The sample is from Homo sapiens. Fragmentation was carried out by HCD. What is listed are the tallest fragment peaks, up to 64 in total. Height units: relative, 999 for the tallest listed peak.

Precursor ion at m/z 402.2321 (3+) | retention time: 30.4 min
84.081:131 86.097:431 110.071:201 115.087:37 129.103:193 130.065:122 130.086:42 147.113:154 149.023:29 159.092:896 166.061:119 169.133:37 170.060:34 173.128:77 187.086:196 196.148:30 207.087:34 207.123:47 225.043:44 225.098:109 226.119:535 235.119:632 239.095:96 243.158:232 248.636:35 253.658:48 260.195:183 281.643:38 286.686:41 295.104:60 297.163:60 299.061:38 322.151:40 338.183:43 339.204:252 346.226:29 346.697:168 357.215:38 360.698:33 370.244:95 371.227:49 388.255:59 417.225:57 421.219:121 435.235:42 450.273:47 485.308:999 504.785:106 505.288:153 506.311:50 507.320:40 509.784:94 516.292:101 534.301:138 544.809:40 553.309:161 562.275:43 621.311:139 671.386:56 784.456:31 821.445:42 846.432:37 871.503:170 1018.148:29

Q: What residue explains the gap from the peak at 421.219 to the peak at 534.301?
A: The step is 113.082; leucine or isoleucine (L/I) has residue mass 113.084 and matches it.

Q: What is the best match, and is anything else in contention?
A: {"VPHSLWPQIK": "secure"}

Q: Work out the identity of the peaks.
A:
mz,ion
147.113,y1
260.195,y2
388.255,y3
485.308,y4
243.158,y4++
671.386,y5
871.503,y7
504.785,y8++
553.309,y9++
421.219,b4
534.301,b5
360.698,b6++
129.103,y1-H2O
130.086,y1-NH3
370.244,y3-H2O
371.227,y3-NH3
516.292,b5-H2O
169.133,a2
506.311,a5
207.087,int(HS-H2O)
207.123,int(PH-CO)
225.098,int(HS)
226.119,int(PQ)
235.119,int(PH)
322.151,int(PHS)
338.183,int(HSL)
339.204,int(PQI)
435.235,int(PHSL)
621.311,int(PHSLW)
84.081,K-NH3 immonium
86.097,L/I immonium
110.071,H immonium
159.092,W immonium

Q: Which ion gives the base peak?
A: m/z 485.308, ion y4, the last 4 residues (PQIK), charge 1+.

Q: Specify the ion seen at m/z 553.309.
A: The ion at m/z 553.309 is y9++, corresponding to the last 9 residues (PHSLWPQIK), charge 2+.

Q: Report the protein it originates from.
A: Delta-1-pyrroline-5-carboxylate dehydrogenase, mitochondrial (ALDH4A1, P30038), residues 356 to 365.